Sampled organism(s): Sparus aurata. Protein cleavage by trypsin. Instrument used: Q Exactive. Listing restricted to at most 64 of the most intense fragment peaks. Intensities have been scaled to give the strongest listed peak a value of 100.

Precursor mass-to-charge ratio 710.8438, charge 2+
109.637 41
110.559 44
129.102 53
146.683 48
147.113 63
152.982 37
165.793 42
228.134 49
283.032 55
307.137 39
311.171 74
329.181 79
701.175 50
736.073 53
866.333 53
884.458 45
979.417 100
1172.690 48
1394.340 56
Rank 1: LNTILEDSGDDTK
Estimated confidence: 90%
Runners-up: none
PTMs: none
Mass error: +0.1 ppm
Matched intensity: 46%
Organism: Sparus aurata
Neutral mass: 1419.673 Da
Residues whose order the peaks leave open: L1-N2, E6-T12
Marked peaks:
109.637 41 none
110.559 44 none
129.102 53 y1-H2O
146.683 48 none
147.113 63 y1
152.982 37 none
165.793 42 none
228.134 49 b2
283.032 55 none
307.137 39 none
311.171 74 b3-H2O
329.181 79 b3
701.175 50 none
736.073 53 none
866.333 53 y8
884.458 45 none
979.417 100 y9
1172.690 48 none
1394.340 56 none